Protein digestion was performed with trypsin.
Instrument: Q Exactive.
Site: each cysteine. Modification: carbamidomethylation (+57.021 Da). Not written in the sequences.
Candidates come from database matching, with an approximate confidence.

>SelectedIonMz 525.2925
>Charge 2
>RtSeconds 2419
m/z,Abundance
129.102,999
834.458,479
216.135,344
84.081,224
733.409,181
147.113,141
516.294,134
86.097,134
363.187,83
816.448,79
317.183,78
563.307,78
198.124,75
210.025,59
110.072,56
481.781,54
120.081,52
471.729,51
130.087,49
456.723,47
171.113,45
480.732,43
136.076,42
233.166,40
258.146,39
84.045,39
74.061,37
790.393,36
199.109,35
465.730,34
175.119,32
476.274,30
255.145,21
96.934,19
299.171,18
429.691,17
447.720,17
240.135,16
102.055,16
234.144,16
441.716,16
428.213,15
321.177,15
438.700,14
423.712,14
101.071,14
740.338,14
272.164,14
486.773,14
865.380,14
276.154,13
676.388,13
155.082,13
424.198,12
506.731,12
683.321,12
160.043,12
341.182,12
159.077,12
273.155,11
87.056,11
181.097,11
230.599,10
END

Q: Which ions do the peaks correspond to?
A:
* 147.113 = y1
* 276.154 = y2
* 363.187 = y3
* 476.274 = y4
* 563.307 = y5
* 676.388 = y6
* 733.409 = y7
* 834.458 = y8
* 481.781 = y9²⁺
* 216.135 = b2
* 317.183 = b3
* 129.102 = y1-H2O
* 130.087 = y1-NH3
* 258.146 = y2-H2O
* 816.448 = y8-H2O
* 198.124 = b2-H2O
* 199.109 = b2-NH3
* 299.171 = b3-H2O
* 516.294 = prec-H2O²⁺
* 159.077 = int. TG
* 171.113 = int. GL
* 74.061 = imm. T
* 84.045 = imm. E-H2O
* 84.081 = imm. K-NH3
* 86.097 = imm. L/I
* 102.055 = imm. E

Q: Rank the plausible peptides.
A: SKTGLSLSEK
Posterior probability: 90%
Other contenders: nothing close

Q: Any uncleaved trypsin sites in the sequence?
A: Total missed: 1 (after K2).

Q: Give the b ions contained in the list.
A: b2 and b3.

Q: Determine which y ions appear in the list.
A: y1, y2, y3, y4, y5, y6, y7, y8 and y9.